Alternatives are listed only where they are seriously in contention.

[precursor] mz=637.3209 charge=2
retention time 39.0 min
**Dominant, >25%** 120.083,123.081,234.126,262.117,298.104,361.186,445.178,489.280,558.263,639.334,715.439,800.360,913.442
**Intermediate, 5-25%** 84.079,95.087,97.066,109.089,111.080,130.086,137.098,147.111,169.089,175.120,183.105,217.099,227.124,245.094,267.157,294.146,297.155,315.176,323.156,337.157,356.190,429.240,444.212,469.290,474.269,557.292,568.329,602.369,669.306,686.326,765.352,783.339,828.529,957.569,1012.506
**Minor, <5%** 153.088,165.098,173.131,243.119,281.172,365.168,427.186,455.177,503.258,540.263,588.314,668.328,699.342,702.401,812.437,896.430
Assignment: FNVLNQIFC(triox)K
Match confidence: 90%
Elemental formula: C57H88N14O17S
Calculated mass: 1272.6173 Da
Precursor mass error: +7.8 ppm
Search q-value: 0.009
Source protein: Ankyrin repeat domain-containing protein 55 (ANKRD55, Q3KP44)
Residues: 343-352
Measured neutral mass: 1272.627 Da
Interpreted peaks:
147.111: y(1)
298.104: y(2)
445.178: y(3)
558.263: y(4)
686.326: y(5)
800.360: y(6)
913.442: y(7)
1012.506: y(8)
262.117: b(2)
361.186: b(3)
474.269: b(4)
588.314: b(5)
130.086: y(1)-NH3
783.339: y(6)-NH3
896.430: y(7)-NH3
245.094: b(2)-NH3
699.342: b(6)-NH3
812.437: b(7)-NH3
234.126: a(2)
356.190: internal LNQ
503.258: internal NQIF
84.079: Imm-K-NH3
120.083: Imm-F

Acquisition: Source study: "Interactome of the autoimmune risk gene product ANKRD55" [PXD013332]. Organism(s): Homo sapiens. Recorded for this sample: strain: HEK293; material: cells; genotype: overexpression of FLAG-ANKRD55 isoform 001; extract: total protein extract, FLAG immunoprecipitate; method: nanoLC-MS/MS, LTQ Orbitrap XL, DDA CID. Proteins were cut into peptides with trypsin. Tandem mass spectra were obtained by CID.